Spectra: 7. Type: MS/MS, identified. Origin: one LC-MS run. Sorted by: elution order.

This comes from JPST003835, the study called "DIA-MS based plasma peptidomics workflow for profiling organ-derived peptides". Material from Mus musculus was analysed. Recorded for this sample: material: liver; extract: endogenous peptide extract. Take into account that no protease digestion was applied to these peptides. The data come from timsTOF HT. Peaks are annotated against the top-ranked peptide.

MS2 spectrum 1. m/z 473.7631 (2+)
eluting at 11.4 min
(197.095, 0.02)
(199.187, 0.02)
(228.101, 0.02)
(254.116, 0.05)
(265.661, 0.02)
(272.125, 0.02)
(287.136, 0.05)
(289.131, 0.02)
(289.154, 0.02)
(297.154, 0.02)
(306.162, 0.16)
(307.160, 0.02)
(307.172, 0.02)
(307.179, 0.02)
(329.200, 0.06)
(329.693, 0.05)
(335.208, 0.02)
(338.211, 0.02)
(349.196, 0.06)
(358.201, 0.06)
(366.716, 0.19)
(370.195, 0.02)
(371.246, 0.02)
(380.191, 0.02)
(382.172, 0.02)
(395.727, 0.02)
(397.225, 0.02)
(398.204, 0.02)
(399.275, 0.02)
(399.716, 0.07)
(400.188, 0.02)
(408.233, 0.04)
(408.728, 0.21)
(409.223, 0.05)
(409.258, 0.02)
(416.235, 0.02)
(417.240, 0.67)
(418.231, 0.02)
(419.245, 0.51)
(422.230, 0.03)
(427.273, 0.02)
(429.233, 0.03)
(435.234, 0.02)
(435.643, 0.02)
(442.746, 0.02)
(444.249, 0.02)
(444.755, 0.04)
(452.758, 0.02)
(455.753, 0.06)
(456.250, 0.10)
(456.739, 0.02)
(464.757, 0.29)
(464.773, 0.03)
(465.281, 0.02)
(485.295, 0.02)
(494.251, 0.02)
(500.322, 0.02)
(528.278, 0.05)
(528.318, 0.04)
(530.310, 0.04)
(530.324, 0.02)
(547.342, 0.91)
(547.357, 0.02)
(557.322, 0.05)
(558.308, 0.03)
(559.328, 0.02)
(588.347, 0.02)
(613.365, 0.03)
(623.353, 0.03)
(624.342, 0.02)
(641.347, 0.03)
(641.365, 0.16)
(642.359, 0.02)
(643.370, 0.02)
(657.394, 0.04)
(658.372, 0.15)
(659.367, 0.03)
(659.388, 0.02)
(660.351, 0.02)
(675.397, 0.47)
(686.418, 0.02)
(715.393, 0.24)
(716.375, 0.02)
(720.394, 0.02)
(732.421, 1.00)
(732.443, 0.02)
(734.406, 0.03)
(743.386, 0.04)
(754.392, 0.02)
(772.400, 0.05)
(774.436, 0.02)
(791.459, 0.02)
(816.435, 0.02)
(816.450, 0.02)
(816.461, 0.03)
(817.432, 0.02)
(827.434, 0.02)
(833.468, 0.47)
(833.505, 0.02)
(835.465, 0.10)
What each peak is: [(306.162, "y2"), (419.245, "y3"), (547.342, "y4"), (675.397, "y5"), (732.421, "y6"), (366.716, "y6^2+"), (833.468, "y7"), (417.240, "y7^2+"), (272.125, "b3"), (400.188, "b4"), (528.278, "b5"), (641.365, "b6"), (772.400, "b7"), (289.131, "y2-NH3"), (530.310, "y4-NH3"), (265.661, "y4-NH3^2+"), (658.372, "y5-NH3"), (329.693, "y5-NH3^2+"), (715.393, "y6-NH3"), (358.201, "y6-NH3^2+"), (816.435, "y7-NH3"), (408.233, "y7-H2O^2+"), (408.728, "y7-NH3^2+"), (197.095, "b2-H2O"), (254.116, "b3-H2O"), (382.172, "b4-H2O"), (623.353, "b6-H2O"), (624.342, "b6-NH3"), (754.392, "b7-H2O"), (613.365, "a6"), (464.757, "prec-H2O^2+"), (287.136, "internal-TGQ")]
Candidate: (ac)-ATGQKLMR
ID confidence: 99%

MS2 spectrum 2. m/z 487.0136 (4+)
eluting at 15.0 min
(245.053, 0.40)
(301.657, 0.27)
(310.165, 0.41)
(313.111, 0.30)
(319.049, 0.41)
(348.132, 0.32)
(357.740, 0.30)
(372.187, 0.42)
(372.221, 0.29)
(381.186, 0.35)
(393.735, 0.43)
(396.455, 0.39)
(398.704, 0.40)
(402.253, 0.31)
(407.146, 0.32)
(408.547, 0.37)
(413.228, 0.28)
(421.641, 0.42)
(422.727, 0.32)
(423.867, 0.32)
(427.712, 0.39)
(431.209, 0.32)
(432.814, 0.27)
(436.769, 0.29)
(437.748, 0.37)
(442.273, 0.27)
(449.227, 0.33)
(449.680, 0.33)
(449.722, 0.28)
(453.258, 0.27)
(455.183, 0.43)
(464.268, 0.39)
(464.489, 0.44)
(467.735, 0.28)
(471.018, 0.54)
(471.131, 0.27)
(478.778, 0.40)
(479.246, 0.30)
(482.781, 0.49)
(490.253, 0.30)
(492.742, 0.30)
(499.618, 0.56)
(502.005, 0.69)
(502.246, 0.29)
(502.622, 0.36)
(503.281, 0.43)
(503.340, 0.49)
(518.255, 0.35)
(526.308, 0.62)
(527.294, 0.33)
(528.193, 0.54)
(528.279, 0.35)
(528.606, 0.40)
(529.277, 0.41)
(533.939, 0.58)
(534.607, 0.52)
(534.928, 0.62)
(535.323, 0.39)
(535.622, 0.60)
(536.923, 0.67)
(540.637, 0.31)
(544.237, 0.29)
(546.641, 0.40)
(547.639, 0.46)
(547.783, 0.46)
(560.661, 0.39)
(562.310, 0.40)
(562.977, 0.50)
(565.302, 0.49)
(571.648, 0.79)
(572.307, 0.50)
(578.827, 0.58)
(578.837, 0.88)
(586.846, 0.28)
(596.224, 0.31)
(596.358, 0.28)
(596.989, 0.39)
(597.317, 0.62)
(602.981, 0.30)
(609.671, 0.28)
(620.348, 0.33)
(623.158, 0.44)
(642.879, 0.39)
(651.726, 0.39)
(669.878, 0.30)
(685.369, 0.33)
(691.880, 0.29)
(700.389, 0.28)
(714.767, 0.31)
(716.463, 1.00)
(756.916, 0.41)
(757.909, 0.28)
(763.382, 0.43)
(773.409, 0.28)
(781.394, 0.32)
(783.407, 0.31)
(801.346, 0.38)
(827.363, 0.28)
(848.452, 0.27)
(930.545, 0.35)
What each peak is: [(716.463, "y6"), (402.253, "y7^2+"), (757.909, "y14^2+"), (431.209, "b4"), (449.227, "b8^2+"), (492.742, "b9^2+"), (533.939, "b15^3+"), (393.735, "y7-NH3^2+"), (691.880, "y13-H2O^2+")]
Candidate: GMKNNHSKSGTSTLRLLT
ID confidence: 90%

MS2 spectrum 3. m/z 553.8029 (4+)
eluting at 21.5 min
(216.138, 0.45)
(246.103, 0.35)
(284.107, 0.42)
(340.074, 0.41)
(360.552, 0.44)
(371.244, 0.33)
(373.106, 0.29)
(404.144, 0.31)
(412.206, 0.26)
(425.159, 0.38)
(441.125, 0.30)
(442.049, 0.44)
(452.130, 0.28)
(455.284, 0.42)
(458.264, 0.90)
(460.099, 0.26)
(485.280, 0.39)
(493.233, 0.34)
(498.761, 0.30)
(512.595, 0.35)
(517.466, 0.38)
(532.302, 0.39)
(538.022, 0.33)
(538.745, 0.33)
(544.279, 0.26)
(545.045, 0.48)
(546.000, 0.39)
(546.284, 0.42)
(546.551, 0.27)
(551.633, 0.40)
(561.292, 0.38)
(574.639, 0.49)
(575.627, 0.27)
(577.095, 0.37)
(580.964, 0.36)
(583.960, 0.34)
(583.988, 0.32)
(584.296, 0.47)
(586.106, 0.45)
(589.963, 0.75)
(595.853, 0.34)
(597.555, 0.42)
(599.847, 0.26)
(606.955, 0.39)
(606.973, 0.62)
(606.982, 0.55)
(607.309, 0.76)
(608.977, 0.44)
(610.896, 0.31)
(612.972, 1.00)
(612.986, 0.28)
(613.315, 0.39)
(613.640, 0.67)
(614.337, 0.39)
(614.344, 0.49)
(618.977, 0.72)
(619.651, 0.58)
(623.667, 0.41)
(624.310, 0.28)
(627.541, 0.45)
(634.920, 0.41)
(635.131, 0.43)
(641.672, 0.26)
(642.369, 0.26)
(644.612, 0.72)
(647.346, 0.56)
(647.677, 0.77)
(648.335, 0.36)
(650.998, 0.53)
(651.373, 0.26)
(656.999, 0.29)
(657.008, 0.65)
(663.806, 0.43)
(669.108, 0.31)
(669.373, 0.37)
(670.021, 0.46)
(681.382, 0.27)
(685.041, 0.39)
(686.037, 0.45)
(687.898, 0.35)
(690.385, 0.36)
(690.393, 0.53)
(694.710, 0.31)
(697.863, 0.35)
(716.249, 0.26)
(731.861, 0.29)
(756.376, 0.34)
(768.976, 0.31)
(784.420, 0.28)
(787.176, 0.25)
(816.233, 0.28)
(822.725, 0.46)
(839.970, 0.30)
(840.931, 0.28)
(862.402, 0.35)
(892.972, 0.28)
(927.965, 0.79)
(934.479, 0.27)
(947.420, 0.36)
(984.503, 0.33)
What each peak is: [(784.420, "y7"), (216.138, "b2"), (458.264, "b4"), (599.847, "b10^2+"), (840.931, "b14^2+"), (589.963, "b15^3+"), (927.965, "b16^2+"), (618.977, "b16^3+"), (984.503, "b17^2+"), (651.373, "y6-H2O"), (498.761, "y9-H2O^2+")]
Candidate: SKLEKQQKDLTEDHSSLLL
ID confidence: 90%

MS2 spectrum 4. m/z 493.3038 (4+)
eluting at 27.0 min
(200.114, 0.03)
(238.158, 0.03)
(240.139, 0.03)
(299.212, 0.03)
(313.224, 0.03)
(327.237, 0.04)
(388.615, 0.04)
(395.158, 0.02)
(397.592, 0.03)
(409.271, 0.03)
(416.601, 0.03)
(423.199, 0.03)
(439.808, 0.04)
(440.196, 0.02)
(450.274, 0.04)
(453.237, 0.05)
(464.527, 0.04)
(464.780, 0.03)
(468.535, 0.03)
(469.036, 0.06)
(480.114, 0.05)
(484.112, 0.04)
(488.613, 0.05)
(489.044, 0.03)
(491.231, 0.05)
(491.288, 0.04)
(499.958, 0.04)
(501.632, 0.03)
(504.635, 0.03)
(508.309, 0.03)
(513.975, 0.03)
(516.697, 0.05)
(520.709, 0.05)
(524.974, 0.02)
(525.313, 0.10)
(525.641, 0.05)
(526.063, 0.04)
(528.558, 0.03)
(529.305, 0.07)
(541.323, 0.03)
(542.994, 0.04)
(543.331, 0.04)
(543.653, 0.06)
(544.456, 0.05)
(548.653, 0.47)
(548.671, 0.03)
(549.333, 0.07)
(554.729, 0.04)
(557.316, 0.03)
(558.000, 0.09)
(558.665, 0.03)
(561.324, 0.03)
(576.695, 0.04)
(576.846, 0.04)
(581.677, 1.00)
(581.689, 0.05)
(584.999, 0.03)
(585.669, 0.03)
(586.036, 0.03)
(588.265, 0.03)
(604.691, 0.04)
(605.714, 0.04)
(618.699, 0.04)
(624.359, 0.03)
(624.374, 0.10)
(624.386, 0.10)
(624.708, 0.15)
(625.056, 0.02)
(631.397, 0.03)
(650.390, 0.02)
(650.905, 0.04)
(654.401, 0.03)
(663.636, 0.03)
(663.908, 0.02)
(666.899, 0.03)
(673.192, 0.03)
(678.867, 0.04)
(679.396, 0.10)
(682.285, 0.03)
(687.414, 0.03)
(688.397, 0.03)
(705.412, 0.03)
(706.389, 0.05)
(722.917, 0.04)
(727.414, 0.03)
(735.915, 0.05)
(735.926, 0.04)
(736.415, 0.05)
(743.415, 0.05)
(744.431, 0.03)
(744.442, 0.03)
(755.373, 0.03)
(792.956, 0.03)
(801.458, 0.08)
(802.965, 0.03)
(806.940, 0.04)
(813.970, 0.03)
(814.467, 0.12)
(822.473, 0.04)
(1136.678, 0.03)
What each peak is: [(687.414, "y13^2+"), (744.431, "y14^2+"), (822.473, "y16^2+"), (548.653, "y16^3+"), (581.677, "y17^3+"), (624.374, "y18^3+"), (468.535, "y18^4+"), (327.237, "b3"), (654.401, "b7"), (801.458, "b8"), (576.846, "y11-NH3^2+"), (650.390, "y12-NH3^2+"), (735.915, "y14-NH3^2+"), (813.970, "y16-NH3^2+"), (489.044, "prec-NH3^4+"), (624.708, "y18^3+ M+1"), (736.415, "y14-NH3^2+ M+1")]
Candidate: VKVGVNGFGRIGRLVTRAA
ID confidence: 90%

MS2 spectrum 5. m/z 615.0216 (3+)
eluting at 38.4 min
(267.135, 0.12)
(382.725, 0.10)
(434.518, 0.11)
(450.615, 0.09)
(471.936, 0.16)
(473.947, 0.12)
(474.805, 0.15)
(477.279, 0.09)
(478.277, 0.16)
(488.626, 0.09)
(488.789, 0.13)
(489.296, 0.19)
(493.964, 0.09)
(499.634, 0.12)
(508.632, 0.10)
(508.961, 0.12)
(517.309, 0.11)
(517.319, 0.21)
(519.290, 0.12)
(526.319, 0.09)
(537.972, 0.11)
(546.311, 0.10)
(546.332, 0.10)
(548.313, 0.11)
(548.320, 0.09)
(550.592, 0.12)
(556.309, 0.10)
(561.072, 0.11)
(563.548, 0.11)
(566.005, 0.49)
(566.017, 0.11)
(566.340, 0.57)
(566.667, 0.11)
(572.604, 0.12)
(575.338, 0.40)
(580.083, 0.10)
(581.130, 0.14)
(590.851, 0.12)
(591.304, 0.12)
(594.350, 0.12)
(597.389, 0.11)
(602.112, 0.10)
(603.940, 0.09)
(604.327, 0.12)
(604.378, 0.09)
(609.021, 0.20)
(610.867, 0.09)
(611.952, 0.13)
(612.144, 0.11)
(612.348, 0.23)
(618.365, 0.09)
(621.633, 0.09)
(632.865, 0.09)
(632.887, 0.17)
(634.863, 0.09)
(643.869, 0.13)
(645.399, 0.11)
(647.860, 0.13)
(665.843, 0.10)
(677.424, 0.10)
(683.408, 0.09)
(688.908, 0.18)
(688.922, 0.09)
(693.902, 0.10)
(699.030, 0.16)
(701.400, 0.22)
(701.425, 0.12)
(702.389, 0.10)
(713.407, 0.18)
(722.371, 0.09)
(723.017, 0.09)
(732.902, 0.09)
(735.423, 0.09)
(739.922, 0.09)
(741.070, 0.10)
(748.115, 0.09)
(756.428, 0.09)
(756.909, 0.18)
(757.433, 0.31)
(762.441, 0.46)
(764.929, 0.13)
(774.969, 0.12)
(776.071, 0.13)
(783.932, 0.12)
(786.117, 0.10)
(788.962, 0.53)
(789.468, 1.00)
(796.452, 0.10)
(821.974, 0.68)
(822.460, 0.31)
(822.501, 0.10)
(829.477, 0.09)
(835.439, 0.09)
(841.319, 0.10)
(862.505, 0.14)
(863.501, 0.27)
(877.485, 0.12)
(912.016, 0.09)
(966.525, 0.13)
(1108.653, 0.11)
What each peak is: [(267.135, "y2"), (477.279, "y4"), (966.525, "y8"), (632.865, "y11^2+"), (701.400, "y12^2+"), (821.974, "y14^2+"), (548.313, "y14^3+"), (382.725, "b7^2+"), (546.311, "b10^2+"), (788.962, "b14^2+"), (862.505, "b15^2+"), (756.428, "y13-H2O^2+"), (756.909, "y13-NH3^2+"), (609.021, "prec-H2O^3+"), (789.468, "b14^2+ M+1")]
Candidate: SILQHKGLVDKFPLFT
ID confidence: 99%

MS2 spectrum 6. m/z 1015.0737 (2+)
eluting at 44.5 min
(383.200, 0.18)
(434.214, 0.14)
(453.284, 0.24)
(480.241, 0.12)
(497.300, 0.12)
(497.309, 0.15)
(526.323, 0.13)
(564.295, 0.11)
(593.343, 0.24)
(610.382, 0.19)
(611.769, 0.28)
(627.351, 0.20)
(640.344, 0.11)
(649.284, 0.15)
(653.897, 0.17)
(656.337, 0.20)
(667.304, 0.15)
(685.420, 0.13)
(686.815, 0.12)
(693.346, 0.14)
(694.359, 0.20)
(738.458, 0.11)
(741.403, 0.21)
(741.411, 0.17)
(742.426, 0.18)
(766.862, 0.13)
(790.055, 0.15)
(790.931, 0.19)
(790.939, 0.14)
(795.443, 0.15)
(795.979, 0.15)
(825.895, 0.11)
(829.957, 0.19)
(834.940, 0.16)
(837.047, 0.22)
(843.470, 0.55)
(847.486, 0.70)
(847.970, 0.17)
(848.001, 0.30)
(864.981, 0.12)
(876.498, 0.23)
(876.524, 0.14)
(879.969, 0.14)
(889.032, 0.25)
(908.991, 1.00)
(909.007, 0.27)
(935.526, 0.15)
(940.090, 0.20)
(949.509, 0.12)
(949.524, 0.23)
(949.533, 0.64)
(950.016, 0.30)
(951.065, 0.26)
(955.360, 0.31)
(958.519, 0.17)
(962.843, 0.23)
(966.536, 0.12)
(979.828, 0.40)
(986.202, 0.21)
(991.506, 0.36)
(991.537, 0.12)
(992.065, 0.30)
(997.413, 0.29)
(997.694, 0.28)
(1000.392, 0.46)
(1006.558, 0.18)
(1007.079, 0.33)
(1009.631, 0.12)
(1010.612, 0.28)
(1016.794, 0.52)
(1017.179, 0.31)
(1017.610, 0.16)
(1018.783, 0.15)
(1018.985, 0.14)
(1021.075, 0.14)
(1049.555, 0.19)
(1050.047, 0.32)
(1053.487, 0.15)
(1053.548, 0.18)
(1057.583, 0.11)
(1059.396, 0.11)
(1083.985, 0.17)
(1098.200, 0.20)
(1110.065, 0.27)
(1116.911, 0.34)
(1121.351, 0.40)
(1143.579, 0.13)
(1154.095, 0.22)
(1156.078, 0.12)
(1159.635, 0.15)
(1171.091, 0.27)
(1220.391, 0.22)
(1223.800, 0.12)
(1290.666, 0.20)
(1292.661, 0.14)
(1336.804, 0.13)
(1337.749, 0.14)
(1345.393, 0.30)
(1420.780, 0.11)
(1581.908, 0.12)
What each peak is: [(564.295, "y5"), (693.346, "y6"), (1049.555, "y9"), (1292.661, "y11"), (1420.780, "y12"), (908.991, "y15^2+"), (1336.804, "b11"), (790.939, "b13^2+"), (847.486, "b14^2+"), (949.524, "b16^2+"), (1159.635, "y10-H2O"), (1006.558, "prec-NH3^2+")]
Candidate: VLPWLKDKLKDEDLGFL
ID confidence: 90%

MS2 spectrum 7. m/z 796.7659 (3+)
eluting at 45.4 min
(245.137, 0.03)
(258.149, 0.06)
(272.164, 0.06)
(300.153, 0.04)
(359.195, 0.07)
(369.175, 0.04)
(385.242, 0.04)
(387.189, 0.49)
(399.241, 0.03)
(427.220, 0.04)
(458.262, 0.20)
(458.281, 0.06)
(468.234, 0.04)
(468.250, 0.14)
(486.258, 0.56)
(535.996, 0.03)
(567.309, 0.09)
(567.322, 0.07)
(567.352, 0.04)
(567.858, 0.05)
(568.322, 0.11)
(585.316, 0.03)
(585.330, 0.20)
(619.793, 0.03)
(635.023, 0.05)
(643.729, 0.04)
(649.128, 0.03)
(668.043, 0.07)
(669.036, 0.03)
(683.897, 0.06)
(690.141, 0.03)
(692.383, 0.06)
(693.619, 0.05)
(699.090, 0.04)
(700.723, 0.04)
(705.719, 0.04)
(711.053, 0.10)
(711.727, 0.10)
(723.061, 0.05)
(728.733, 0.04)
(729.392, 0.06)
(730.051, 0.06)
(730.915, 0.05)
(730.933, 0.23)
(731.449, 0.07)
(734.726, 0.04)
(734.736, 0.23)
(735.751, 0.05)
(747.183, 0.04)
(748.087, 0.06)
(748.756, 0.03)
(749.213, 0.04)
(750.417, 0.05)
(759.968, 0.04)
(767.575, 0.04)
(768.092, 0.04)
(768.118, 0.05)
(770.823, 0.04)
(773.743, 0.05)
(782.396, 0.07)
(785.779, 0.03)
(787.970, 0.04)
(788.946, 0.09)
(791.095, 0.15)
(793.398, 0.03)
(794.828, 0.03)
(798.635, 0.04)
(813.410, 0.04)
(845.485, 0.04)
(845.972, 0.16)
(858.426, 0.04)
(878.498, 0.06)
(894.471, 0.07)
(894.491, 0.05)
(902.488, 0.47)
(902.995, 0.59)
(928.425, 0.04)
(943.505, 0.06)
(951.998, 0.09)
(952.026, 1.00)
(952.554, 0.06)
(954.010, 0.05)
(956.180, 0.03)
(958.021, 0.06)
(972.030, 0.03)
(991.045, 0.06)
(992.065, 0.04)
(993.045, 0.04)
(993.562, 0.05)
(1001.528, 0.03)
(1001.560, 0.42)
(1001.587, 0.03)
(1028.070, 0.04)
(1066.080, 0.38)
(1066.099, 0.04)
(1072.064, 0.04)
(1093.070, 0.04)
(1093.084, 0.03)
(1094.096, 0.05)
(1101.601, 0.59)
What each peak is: [(567.352, "y10^2+"), (730.933, "y13^2+"), (902.488, "y16^2+"), (952.026, "y17^2+"), (1001.560, "y18^2+"), (1066.080, "y19^2+"), (711.053, "y19^3+"), (1101.601, "y20^2+"), (734.736, "y20^3+"), (258.149, "b3"), (387.189, "b4"), (486.258, "b5"), (585.330, "b6"), (813.410, "b8"), (991.045, "b19^2+"), (943.505, "y17-NH3^2+"), (993.045, "y18-NH3^2+"), (1093.084, "y20-NH3^2+"), (369.175, "b4-H2O"), (468.250, "b5-H2O"), (359.195, "a4"), (458.262, "a5"), (791.095, "prec-NH3^3+"), (567.858, "y10^2+ M+1"), (902.995, "y16^2+ M+1")]
Candidate: SVAEVVNNDPMVGSKLKVIFLE
ID confidence: 90%